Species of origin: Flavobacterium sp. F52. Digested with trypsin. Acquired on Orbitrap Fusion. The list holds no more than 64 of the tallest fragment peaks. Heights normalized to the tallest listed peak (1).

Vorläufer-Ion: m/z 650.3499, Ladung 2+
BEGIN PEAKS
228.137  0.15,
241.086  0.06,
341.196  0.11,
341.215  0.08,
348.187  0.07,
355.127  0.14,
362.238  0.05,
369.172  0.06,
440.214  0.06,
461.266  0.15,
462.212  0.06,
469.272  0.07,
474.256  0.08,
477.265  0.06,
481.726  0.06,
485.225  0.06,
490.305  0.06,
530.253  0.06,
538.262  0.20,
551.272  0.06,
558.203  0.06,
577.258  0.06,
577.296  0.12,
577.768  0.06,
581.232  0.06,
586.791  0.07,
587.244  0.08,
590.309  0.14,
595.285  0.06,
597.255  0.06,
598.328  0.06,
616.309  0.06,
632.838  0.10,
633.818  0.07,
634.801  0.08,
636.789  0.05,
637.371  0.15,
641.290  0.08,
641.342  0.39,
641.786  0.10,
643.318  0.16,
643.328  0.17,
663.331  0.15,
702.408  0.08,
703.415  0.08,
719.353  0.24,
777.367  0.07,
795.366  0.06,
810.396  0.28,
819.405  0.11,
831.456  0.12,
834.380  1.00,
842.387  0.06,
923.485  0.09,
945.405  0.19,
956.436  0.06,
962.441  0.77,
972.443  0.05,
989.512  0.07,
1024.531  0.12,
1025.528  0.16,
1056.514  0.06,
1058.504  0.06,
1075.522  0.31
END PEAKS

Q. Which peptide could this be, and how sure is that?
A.
1. KFTLFADDKSK 99%

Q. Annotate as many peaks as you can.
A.
362.238 → y_3
477.265 → y_4
490.305 → b_4
577.296 → b_10++
637.371 → b_5
641.342 → precursor-H2O++
663.331 → y_6
810.396 → y_7
923.485 → y_8
1024.531 → y_9